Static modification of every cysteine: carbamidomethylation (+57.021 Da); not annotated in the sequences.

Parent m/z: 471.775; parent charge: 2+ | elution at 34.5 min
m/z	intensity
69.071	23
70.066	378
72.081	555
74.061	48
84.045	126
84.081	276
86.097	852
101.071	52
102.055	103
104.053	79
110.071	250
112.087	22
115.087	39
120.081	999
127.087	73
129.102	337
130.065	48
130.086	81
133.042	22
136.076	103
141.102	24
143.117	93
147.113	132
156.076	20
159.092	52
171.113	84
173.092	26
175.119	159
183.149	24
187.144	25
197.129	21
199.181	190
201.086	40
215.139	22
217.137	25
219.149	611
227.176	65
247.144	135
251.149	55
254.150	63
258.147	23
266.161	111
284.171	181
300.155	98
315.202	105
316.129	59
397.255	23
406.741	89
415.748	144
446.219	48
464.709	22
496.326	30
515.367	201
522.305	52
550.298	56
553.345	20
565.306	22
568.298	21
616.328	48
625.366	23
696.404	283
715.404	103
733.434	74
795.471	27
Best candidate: FVAEVLHK 0.99
Chemical formula: C45H71N11O11
Calculated mass: 941.5335 Da
Explained intensity: 68%
Bond coverage: 7 of 7
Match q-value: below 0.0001
Measured neutral mass: 941.535 Da
Order not shown by the fragments: none
Ion assignments:
120.081  imm(F)
86.097  imm(L/I)
219.149  a2
72.081  imm(V)
129.102  y1-H2O
696.404  y6
84.081  imm(K-NH3)
110.071  imm(H)
284.171  y2
247.144  b2
147.113  y1
84.045  imm(E-H2O)
266.161  y2-H2O
102.055  imm(E)
300.155  int. VAE
143.117  int. VA-CO
171.113  int. VA
130.086  y1-NH3
251.149  int. LH
201.086  int. AE
496.326  y4
795.471  y7
173.092  int. AE-CO
625.366  y5
397.255  y3

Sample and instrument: Taxonomy: Dreissena polymorpha. The sample was digested using trypsin. Instrument: Q Exactive.